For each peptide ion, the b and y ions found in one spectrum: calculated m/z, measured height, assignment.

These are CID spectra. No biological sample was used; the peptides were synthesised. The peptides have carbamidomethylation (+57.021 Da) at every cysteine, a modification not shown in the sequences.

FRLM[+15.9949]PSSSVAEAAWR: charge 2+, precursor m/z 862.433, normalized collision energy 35
304.177	0.161 b2
361.198	0.049 y2
417.261	0.055 b3
418.210	0.008 b7++
432.235	0.068 y3
445.230	0.017 y8++
503.272	1.000 y4
511.260	0.030 b9++
532.262	0.016 y10++
564.296	0.082 b4
580.788	0.022 y11++
611.300	0.022 b11++
632.315	0.068 y5
646.819	0.137 b12++
654.306	0.028 y12++
661.349	0.028 b5
682.337	0.077 b13++
703.352	0.154 y6
748.381	0.143 b6
775.377	0.100 b14++
788.899	0.164 y14++
802.421	0.197 y7
835.413	0.154 b7
889.453	0.172 y8
922.445	0.184 b8
976.485	0.098 y9
1021.514	0.074 b9
1063.517	0.047 y10
1092.551	0.070 b10
1160.569	0.990 y11
1221.593	0.735 b11
1292.630	0.106 b12
1307.605	0.077 y12
1363.667	0.191 b13
1420.689	0.160 y13
1549.747	0.197 b14

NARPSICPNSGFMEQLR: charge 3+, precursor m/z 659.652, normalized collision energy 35
273.156	0.004 y4++
288.203	0.112 y2
320.182	0.014 b6++
338.676	0.028 y5++
342.188	0.093 b3
400.198	1.000 b7++
412.210	0.068 y6++
416.262	0.192 y3
439.241	0.037 b4
448.724	0.056 b8++
484.237	0.070 y8++
505.745	0.154 b9++
526.273	0.074 b5
541.258	0.079 y9++
545.304	0.392 y4
549.261	0.443 b10++
577.772	0.298 b11++
589.785	0.812 y10++
639.357	0.308 b6
651.306	0.953 b12++
669.800	0.072 y11++
676.345	0.346 y5
716.827	0.269 b13++
726.342	0.022 y12++
781.348	0.114 b14++
799.388	0.555 b7
818.385	0.194 y14++
823.413	0.258 y6
880.435	0.328 y7
896.435	0.078 y15++
896.441	0.078 b8
901.919	0.200 b16++
931.954	0.031 y16++
967.467	0.117 y8
1010.484	0.023 b9
1081.510	0.034 y9
1097.516	0.008 b10
1154.537	0.033 b11
1178.562	0.132 y10

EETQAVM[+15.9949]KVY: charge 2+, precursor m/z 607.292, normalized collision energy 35
182.081	0.020 y1
259.092	0.010 b2
281.150	0.009 y2
360.140	0.004 b3
409.245	0.017 y3
427.726	0.002 y7++
467.221	0.652 b8++
478.250	0.004 y8++
488.199	0.012 b4
516.755	1.000 b9++
556.280	0.026 y4
559.236	0.029 b5
655.348	0.019 y5
658.304	0.095 b6
726.385	0.016 y6
805.340	0.069 b7
854.444	0.004 y7
933.435	0.133 b8
955.492	0.011 y8
1032.503	0.118 b9

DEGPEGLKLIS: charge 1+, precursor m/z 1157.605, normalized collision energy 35
332.218	0.001 y3
399.151	0.004 b4
460.313	0.050 y4
528.194	0.009 b5
573.397	0.008 y5
585.215	0.011 b6
630.419	0.045 y6
698.299	0.132 b7
759.461	0.004 y7
826.394	0.079 b8
856.514	0.039 y8
913.535	0.198 y9
939.478	0.513 b9
1042.578	0.200 y10
1052.562	1.000 b10

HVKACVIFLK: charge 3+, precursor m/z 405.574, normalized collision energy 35
119.071	0.003 b2++
147.113	0.322 y1
183.118	0.098 b3++
204.136	0.018 y3++
237.135	0.174 b2
260.197	0.181 y2
298.652	0.059 b5++
310.213	0.078 y5++
348.187	0.250 b6++
365.230	0.129 b3
390.228	0.179 y6++
407.265	0.006 y3
425.746	0.032 y7++
436.267	0.070 b4
478.263	0.792 b8++
489.794	0.314 y8++
520.349	0.757 y4
534.805	0.217 b9++
539.328	1.000 y9++
596.297	0.040 b5
619.418	0.172 y5
695.366	0.068 b6
779.448	0.030 y6
808.450	0.112 b7
850.486	0.089 y7
955.518	0.140 b8
978.581	0.002 y8

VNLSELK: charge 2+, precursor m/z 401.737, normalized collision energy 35
147.113	0.047 y1
214.119	0.479 b2
260.197	0.156 y2
295.181	0.010 y5++
327.203	0.161 b3
352.203	0.013 y6++
389.239	0.061 y3
414.235	0.007 b4
476.271	0.430 y4
543.277	0.055 b5
589.356	1.000 y5
656.361	0.033 b6
703.398	0.241 y6

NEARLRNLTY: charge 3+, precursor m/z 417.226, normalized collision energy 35
182.081	0.221 y1
236.119	0.001 b4++
244.093	0.032 b2
283.129	0.030 y2
315.130	0.004 b3
390.224	0.012 y6++
396.213	0.019 y3
427.733	0.004 b7++
468.275	0.009 y7++
484.275	0.075 b8++
503.793	0.352 y8++
510.256	0.004 y4
534.799	1.000 b9++
568.315	0.066 y9++
584.315	0.002 b5
666.357	0.001 y5
740.416	0.001 b6
779.441	0.001 y6

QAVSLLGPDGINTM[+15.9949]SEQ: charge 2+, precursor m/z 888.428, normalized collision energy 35
276.119	0.005 y2
299.171	0.037 b3
363.151	0.034 y3
386.203	0.018 b4
499.287	0.057 b5
510.186	0.029 y4
611.234	0.067 y5
612.372	0.377 b6
669.393	0.079 b7
725.277	0.273 y6
766.446	0.006 b8
838.361	0.021 y7
881.473	0.002 b9
895.383	0.007 y8
938.494	0.016 b10
1010.410	0.004 y9
1051.578	0.314 b11
1107.462	0.164 y10
1164.484	1.000 y11
1165.621	0.472 b12
1266.669	0.034 b13
1277.568	0.186 y12
1390.652	0.059 y13
1413.704	0.088 b14
1477.684	0.119 y14
1500.736	0.024 b15
1629.779	0.095 b16
1647.789	0.001 y16

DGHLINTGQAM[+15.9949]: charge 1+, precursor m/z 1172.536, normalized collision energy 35
365.149	0.004 y3
422.170	0.013 y4
423.199	0.092 b4
523.218	0.042 y5
536.283	0.217 b5
637.261	0.141 y6
650.326	0.183 b6
750.345	0.098 y7
751.373	0.215 b7
808.395	0.104 b8
863.429	0.073 y8
936.453	0.575 b9
1000.488	0.246 y9
1007.490	1.000 b10
1057.510	0.168 y10

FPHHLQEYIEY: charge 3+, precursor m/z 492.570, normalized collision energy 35
182.081	0.086 y1
245.128	0.001 b2
260.127	0.001 b4++
311.124	0.009 y2
316.669	0.001 b5++
380.698	0.001 b6++
382.187	0.001 b3
424.208	0.001 y3
445.219	0.001 b7++
519.246	0.001 b4
526.751	0.012 b8++
583.293	0.080 b9++
587.271	0.001 y4
616.291	0.001 y9++
632.330	0.001 b5
647.814	1.000 b10++
664.817	0.001 y10++
716.314	0.006 y5
760.389	0.001 b6
889.432	0.001 b7
1052.495	0.001 b8
1165.579	0.001 b9

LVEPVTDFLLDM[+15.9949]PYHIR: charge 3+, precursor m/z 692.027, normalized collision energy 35
213.135	0.058 y3++
213.160	0.058 b2
288.203	0.004 y2
294.666	0.001 y4++
342.202	0.069 b3
343.193	0.025 y5++
416.710	0.016 y6++
425.262	0.007 y3
439.255	0.003 b4
474.224	0.022 y7++
530.766	0.039 y8++
538.324	0.006 b5
587.308	0.038 y9++
588.325	0.014 y4
639.371	0.012 b6
660.842	0.084 y10++
685.378	0.016 y5
718.356	0.053 y11++
754.398	0.003 b7
768.879	0.122 y12++
818.414	0.039 y13++
832.413	0.017 y6
866.940	1.000 y14++
893.940	0.002 b15++
901.467	0.011 b8
931.461	0.943 y15++
947.440	0.008 y7
950.482	0.005 b16++
980.995	0.043 y16++
1014.551	0.004 b9
1060.524	0.005 y8
1127.635	0.003 b10
1173.609	0.003 y9
1242.662	0.002 b11
1320.677	0.003 y10
1389.697	0.001 b12
1435.704	0.001 y11
1536.752	0.001 y12